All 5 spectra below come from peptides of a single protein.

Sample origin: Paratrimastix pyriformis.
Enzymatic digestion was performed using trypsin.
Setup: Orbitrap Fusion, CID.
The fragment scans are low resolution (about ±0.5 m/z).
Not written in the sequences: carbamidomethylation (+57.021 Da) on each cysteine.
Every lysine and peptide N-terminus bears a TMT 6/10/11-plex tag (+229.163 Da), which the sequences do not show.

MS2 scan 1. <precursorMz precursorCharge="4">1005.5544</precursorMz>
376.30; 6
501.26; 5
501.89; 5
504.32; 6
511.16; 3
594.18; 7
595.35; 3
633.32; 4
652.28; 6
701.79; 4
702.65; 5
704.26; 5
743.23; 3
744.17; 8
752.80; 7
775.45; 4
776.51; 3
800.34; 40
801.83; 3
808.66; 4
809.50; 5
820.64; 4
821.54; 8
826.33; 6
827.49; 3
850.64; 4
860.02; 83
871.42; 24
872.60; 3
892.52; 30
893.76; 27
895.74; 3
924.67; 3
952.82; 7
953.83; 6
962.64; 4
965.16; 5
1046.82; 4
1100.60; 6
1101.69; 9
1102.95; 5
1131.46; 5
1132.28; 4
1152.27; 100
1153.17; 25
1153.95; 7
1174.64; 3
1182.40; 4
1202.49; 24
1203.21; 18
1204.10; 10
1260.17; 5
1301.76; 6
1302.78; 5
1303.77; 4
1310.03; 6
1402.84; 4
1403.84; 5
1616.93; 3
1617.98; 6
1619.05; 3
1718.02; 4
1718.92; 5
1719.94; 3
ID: YTLTLAPGQEVTLTPITSYTPIESIVPEAAEQK, almost certain
Explained peaks: b6 (892.52), y20(2+) (1202.49), y14(2+) (871.42), b5 (821.54), y2 (504.32), y8 (1100.60), y1 (376.30), b24(2+) (1403.84), y7(2+) (501.26), y5 (775.45), y3 (633.32), y13(2+) (820.64), b11 (1402.84), b14 (1718.02), b13 (1616.93), y5 13C (776.51), b9 (1174.64)

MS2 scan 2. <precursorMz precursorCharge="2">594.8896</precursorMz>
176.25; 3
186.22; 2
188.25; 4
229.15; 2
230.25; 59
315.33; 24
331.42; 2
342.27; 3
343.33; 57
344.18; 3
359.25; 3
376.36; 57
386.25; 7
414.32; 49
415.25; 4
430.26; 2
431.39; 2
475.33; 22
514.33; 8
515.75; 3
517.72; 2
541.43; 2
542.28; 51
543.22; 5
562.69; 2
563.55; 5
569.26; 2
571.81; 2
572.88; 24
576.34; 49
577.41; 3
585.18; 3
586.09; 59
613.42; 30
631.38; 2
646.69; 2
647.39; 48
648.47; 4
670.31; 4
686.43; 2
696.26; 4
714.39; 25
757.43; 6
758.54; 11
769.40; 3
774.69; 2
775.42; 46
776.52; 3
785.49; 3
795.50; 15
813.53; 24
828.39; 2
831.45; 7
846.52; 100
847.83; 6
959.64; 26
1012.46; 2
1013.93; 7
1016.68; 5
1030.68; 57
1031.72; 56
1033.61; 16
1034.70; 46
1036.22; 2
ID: LAQATVK, almost certain
Explained peaks: y6 (846.52), precursor-H2O(2+) (586.09), y1 (376.36), b1 (343.33), b3 (542.28), b2 (414.32), y3 (576.34), y4 (647.39), y5 (775.42), b4 (613.42), b5 (714.39), a1 or y4-H2O(2+) (315.33), b6 (813.53), y2 (475.33), b6-H2O (795.50), y5-NH3 (758.54), a3 (514.33), a2 (386.25), y5-H2O (757.43), b3 13C (543.22), b2 13C (415.25), y4 13C (648.47), a6 (785.49), y5 13C (776.52), y3 13C (577.41), y1-NH3 (359.25)

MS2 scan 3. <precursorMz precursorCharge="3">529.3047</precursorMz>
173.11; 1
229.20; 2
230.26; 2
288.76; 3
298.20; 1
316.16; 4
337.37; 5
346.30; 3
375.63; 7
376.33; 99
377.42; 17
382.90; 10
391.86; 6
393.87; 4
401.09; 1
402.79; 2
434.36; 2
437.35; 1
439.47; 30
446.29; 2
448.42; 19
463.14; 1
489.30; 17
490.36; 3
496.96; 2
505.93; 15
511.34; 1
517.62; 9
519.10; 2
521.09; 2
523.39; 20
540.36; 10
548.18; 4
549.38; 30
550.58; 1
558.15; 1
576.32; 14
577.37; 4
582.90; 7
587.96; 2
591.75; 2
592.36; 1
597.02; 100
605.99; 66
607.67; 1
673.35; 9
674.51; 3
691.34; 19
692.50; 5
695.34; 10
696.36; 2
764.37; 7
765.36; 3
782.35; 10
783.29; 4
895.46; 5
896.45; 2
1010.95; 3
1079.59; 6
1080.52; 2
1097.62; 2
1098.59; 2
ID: NGFFSIDSLK, almost certain
Explained peaks: b9-H2O(2+) (597.02), y1 (376.33), b9(2+) (605.99), b6-H2O(2+) (439.47), b8(2+) (549.38), precursor-H2O(3+) (523.39), y4 (691.34), b6(2+) (448.42), y2 (489.30), y1 13C (377.42), b7(2+) (505.93), y3 (576.32), b5 (782.35), b8-H2O(2+) (540.36), b4 (695.34), b5-H2O(2+) (382.90), y4-H2O (673.35), b5-H2O (764.37), b5(2+) (391.86), y4 13C (692.50), b6 (895.46), b5 13C (783.29), b3 (548.18), y5-H2O(2+) (393.87), y3 13C (577.37), a1 (316.16), y2 13C (490.36), y4(2+) (346.30), y4-H2O 13C (674.51), y3(2+) (288.76), b8 (1097.62), b4 13C (696.36), b6 13C (896.45), b8 13C (1098.59)

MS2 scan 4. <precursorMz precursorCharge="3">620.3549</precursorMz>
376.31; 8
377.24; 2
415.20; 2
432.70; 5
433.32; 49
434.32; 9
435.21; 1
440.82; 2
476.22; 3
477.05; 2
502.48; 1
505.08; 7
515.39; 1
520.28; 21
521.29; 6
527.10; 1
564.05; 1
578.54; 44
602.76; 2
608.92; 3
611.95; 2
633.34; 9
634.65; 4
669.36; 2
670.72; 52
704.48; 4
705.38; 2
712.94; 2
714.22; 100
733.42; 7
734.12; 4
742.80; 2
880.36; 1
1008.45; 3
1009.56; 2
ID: DVAFAFAGFAISGK, almost certain
Explained peaks: b12(2+) (714.22), b11(2+) (670.72), y2 (433.32), b9(2+) (578.54), y3 (520.28), y4 (633.34), y2 13C (434.32), y1 (376.31), b8(2+) (505.08), b5 (733.42), y3 13C (521.29), y5 (704.48), b7(2+) (476.22), b8 (1008.45), b8 13C (1009.56), y1 13C (377.24), y5 13C (705.38)

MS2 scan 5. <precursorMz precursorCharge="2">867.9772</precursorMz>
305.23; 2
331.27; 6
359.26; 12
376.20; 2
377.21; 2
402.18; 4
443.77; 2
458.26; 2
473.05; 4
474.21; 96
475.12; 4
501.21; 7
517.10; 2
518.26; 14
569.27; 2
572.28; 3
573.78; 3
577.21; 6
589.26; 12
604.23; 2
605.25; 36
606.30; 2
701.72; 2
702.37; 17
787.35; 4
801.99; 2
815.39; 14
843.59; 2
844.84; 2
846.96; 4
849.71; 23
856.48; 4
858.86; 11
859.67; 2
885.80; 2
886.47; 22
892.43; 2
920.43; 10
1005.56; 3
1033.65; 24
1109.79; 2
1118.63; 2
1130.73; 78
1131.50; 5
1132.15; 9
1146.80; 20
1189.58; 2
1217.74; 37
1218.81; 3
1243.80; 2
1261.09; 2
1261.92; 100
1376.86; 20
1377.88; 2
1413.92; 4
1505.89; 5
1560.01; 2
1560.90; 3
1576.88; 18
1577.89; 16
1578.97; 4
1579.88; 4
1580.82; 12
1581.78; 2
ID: EDMPLAFLAPVFR, almost certain
Explained peaks: y11 (1261.92), b2 (474.21), y10 (1130.73), b9 (1217.74), b3 (605.25), y9 or b7 (1033.65), y7 (849.71), b6 (886.47), y12 (1376.86), b8 (1146.80), b4 or y6 (702.37), y4 (518.26), b5 (815.39), y5 (589.26), b1 (359.26), precursor-H2O(2+) (858.86), y8 (920.43), y4-NH3 (501.21), a3 (577.21), a1 (331.27), b2 13C (475.12), a5 (787.35), b11 (1413.92), b12 (1560.90), y5-NH3 (572.28), b9 13C (1218.81), a7 (1005.56), b3 13C (606.30), y12 13C (1377.88)

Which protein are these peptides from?
Nodal modulator 3 (PAPYR_3891, A0ABQ8UQM5).

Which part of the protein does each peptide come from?
DVAFAFAGFAISGK (119-132), NGFFSIDSLK (351-360), YTLTLAPGQEVTLTPITSYTPIESIVPEAAEQK (682-714), LAQATVK (834-840), EDMPLAFLAPVFR (1148-1160).

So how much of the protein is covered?
Coverage 6% (77/1213 residues).